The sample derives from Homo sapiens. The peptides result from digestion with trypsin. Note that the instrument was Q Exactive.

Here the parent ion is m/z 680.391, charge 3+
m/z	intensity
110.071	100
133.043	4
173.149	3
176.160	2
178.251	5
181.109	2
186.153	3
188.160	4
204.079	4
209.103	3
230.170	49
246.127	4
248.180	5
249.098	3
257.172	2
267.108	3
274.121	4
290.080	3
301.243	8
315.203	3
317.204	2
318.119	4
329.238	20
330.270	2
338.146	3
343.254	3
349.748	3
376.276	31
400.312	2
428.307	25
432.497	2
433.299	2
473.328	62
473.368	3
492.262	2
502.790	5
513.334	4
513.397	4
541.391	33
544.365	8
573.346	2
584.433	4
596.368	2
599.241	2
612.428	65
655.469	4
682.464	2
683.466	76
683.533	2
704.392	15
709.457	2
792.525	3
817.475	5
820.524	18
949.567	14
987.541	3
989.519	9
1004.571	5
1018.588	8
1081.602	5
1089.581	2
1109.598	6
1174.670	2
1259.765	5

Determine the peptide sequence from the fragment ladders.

The precursor sits at m/z 680.391 with charge 3+, so the neutral mass is 2038.151 Da.

With water plus a proton (19.018) as the starting point, the y ladder from the C-terminus reads:
y1 376.276: +357.258 = K(+229.16)
y2 473.328: +97.052 = P
y3 544.365: +71.037 = A
y4 704.392: +160.027 = C(+57.02)
y5 817.475: +113.083 = L/I
MH+ exceeds the last y ion by 1221.68, corresponding to a gap of unknown composition

We read the b series from the N-terminus, starting from a proton (1.007):
b1 329.238: +328.231 = V with the terminal +229.16
b2 428.307: +99.069 = V
b3 541.391: +113.084 = L/I
b4 612.428: +71.037 = A
b5 683.466: +71.038 = A
b6 820.524: +137.058 = H
b7 949.567: +129.043 = E
b8 1109.598: +160.031 = C(+57.02)

Joining the ladders at b 1109.598 and y 817.475: 113.09 = L/I

The peptide assignment is [+229.1629]-VVLAAHEC[+57.0215]LLC[+57.0215]APK[+229.1629], for which the calculated mass is 2038.147 Da. These steps cannot tell L from I.

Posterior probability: 99%
Peak identities:
imm. H 110.071
imm. C(cam) 133.043
internal-AH-28 181.109
internal-AH 209.103
cleaved tag 230.170
internal-C[+57.0215]L-28 246.127
internal-HE-18 249.098
internal-HE 267.108
internal-C[+57.0215]L 274.121
internal-EC[+57.0215] 290.080
a1 301.243
b1 329.238
internal-AHE 338.146
y1 376.276
a2 400.312
b2 428.307
y2 473.328
a3 513.397
b3 541.391
y3 544.365
a4 584.433
b4 612.428
a5 655.469
b5 683.466
y4 704.392
a6 792.525
y5 817.475
b6 820.524
b7 949.567
a8 1081.602
b8 1109.598